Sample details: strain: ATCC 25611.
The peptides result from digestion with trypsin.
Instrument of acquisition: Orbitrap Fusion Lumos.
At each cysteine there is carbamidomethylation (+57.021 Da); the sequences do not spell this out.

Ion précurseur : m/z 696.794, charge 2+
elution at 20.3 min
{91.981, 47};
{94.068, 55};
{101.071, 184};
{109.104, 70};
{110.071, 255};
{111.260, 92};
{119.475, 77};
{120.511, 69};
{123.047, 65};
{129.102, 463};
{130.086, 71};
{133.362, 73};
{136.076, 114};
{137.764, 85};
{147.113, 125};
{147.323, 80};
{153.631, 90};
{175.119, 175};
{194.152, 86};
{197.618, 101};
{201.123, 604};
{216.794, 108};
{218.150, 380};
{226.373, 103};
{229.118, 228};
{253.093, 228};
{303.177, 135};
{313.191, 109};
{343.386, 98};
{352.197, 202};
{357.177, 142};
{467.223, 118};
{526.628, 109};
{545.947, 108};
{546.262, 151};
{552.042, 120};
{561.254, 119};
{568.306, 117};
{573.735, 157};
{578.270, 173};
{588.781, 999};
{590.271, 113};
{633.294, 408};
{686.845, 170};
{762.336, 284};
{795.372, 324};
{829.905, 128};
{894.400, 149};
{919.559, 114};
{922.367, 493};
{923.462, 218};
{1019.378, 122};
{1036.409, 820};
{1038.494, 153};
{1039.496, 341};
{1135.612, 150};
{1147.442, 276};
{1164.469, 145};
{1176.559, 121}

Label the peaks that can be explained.
175.12 (y(1)); 303.18 (y(2)); 546.26 (y(4)); 633.29 (y(5)); 762.34 (y(6)); 922.37 (y(7)); 1036.41 (y(8)); 1164.47 (y(9)); 229.12 (b(2)); 357.18 (b(3)); 1019.38 (y(8)-NH3); 1147.44 (y(9)-NH3); 573.74 (y(9)-H2O++); 201.12 (a(2)); 101.07 (imm Q)

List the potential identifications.
DLQNCQ[+0.9840]SENQR
How sure: near certain

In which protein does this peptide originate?
Uncharacterized protein (CTM46_03220, A0A2D3LJ10), residues 25 to 35; the same sequence is also encoded elsewhere (other genes: 9).

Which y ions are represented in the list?
y1, y2, y4, y5, y6, y7, y8 and y9.

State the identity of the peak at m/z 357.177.
m/z 357.177, ion b(3), the first 3 residues (DLQ), charge 1+.

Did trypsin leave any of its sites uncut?
No site was missed.